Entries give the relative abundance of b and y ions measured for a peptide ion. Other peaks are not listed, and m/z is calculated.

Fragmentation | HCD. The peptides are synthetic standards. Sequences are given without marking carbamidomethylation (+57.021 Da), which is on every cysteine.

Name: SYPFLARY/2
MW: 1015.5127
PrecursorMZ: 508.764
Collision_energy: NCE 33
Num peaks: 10
182.081 9 y1+
251.103 5 b2+
338.182 6 y2+
348.155 14 b3+
409.219 23 y3+
418.227 5 b7++
495.224 5 b4+
522.303 48 y4+
608.308 1 b5+
669.372 100 y5+

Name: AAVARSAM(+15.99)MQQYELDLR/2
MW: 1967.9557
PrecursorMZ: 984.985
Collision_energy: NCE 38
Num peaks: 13
143.081 4 b2+
175.119 20 y1+
242.150 9 b3+
288.203 100 y2+
313.187 2 b4+
403.230 2 y3+
469.288 6 b5+
516.314 6 y4+
627.357 4 b7+
808.420 2 y6+
936.479 2 y7+
1064.537 2 y8+
1195.578 3 y9+

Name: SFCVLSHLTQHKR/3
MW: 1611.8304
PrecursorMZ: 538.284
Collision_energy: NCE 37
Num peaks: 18
175.119 68 y1+
235.108 31 b2+
303.214 18 y2+
395.138 18 b3+
440.273 25 y3+
460.265 53 y7++
503.781 59 y8++
523.260 3 b9++
560.323 62 y9++
568.331 26 y4+
609.857 41 y10++
669.379 93 y5+
689.872 67 y11++
763.406 3 y12++
782.463 100 y6+
919.522 45 y7+
1006.554 53 y8+
1119.638 33 y9+